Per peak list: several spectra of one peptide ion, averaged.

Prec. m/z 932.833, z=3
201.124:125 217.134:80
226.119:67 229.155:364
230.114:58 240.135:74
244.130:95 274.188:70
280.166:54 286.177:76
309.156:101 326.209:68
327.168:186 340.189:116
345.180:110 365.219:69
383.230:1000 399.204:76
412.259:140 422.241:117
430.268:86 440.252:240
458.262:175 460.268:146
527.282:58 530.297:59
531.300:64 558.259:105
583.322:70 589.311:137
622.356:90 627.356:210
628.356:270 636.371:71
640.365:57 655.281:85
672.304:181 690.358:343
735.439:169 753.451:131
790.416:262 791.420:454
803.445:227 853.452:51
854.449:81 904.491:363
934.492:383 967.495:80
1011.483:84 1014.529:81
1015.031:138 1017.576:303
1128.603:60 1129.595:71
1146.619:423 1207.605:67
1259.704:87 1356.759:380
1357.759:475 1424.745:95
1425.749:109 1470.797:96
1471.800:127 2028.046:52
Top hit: SLGSLPVVPLSM[+15.9949]ENPIELTLTEWVR
Estimated probability: 99%
Alternative assignments: none
Modified residues: oxidation on M12
Theoretical neutral mass: 2795.4779 Da
Protein match: Recombination-associated protein RdgC (rdgC, P36767)
Residues whose order the peaks leave open: S1-L2, G3-S4, P6-V8, P9-E13, V24-R25
Peak annotations:
y11+i: 1357.759
y13-H2O^2: 791.420
y9: 1146.619
y11: 1356.759
y7: 904.491
y5: 690.358
y8: 1017.576
b5-H2O: 440.252
y6: 803.445
b4-H2O: 327.168
b5: 458.262
b8-H2O: 735.439
y3: 460.268
y4: 589.311
b8: 753.451
y12+i: 1471.800
b2: 201.124
int PIE: 340.189
b4: 345.180
y12: 1470.797
y10: 1259.704
a5: 430.268
b3-H2O: 240.135
b7-H2O: 636.371
y9-NH3: 1129.595
y2: 274.188
y9-H2O: 1128.603

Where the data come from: Sampled organism(s): Escherichia coli. Precursor fragmentation: HCD.